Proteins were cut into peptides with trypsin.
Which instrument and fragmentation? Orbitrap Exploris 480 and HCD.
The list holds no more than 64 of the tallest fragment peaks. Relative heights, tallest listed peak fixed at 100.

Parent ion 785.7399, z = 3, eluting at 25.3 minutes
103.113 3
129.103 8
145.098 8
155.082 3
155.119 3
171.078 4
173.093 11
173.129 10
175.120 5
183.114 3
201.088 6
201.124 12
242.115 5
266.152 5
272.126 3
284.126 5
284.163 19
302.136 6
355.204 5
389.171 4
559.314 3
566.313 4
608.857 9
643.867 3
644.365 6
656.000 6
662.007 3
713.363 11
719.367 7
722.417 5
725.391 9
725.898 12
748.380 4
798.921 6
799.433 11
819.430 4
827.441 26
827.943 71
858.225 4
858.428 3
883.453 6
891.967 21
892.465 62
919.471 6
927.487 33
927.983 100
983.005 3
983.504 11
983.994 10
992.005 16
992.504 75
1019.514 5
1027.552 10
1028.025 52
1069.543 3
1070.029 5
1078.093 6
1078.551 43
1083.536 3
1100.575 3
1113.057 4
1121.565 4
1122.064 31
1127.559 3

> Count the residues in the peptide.
The peptide has 20 residues.

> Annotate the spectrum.
175.120: y1 +R; 566.313: y4 +PFF; 722.417: y5 +R; 643.867: y10^2; 725.391: y11^2 +Y; 798.921: y12^2 +F; 827.441: y13^2 +G; 891.967: y14^2 +E; 927.487: y15^2 +A; 992.005: y16^2 +E; 1121.565: y19^2 +STA; 201.124: b2 +LS; 883.453: y14-NH3^2; 983.005: y16-H2O^2; 983.504: y16-NH3^2; 1069.543: y18-NH3^2; 1113.057: y19-NH3^2; 183.114: b2-H2O; 284.163: b3-H2O; 355.204: b4-H2O; 173.129: a2; 272.126: int. AEA; 284.126: int. TAE-H2O; 302.136: int. TAE; 389.171: int. STAE; 725.898: y11^2+i

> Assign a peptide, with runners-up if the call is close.
* LSTAEAEGFYAVHKERPFFR - 0.99

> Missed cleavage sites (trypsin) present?
1 in total, after K14.

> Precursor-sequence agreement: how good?
Taking 785.7342 as the calculated m/z, the error equals +7.3 ppm.

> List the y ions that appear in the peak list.
y1, y4, y5, y10, y11, y12, y13, y14, y15, y16 and y19.

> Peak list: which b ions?
b2.